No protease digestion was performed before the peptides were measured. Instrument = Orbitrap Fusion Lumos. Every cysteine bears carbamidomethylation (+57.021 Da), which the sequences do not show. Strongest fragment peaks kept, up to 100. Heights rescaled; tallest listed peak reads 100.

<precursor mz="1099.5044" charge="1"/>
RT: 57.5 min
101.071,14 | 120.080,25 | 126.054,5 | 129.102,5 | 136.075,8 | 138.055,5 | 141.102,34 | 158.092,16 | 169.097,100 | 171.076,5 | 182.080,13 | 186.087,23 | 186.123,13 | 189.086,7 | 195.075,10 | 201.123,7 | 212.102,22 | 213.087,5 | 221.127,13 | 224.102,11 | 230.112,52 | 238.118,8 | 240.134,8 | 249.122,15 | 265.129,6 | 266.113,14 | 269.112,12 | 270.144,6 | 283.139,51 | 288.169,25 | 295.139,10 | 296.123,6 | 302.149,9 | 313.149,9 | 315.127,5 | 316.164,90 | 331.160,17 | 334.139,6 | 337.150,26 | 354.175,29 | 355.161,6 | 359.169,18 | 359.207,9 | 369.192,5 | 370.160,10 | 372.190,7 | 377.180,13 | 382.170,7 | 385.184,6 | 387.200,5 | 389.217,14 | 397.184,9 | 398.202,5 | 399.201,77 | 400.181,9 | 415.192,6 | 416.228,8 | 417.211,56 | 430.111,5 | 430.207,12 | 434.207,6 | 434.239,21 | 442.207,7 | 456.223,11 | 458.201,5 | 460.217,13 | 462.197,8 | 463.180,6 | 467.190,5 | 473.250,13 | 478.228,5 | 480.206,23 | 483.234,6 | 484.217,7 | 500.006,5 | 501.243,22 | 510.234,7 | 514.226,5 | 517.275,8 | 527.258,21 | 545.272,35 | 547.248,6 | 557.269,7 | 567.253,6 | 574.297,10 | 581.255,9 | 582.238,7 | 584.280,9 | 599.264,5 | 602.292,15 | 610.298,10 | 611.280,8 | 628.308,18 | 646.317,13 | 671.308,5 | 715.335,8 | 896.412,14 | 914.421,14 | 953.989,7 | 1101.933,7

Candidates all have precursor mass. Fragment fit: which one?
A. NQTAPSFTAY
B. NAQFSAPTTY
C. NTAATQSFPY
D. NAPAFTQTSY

D - NAPAFTQTSY. How many b and y ions match? 3 for A, 3 for B, 1 for C and 10 for D.

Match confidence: 99%
Fragment ions:
101.071  imm(Q)
120.080  imm(F)
136.075  imm(Y)
158.092  a2
182.080  y1
186.087  b2
240.134  int APA
269.112  y2
283.139  b3
313.149  int TQT-H2O
316.164  int PAF
331.160  int TQT
354.175  b4
359.169  int FTQ-H2O
370.160  y3
377.180  int FTQ
387.200  int APAF
417.211  int PAFT
473.250  a5
478.228  int FTQT
480.206  y4-H2O
483.234  b5-H2O
484.217  b5-NH3
501.243  b5
545.272  int PAFTQ
574.297  a6
581.255  y5-H2O
582.238  y5-NH3
584.280  b6-H2O
599.264  y5
602.292  b6
646.317  int PAFTQT
896.412  y8-H2O
914.421  y8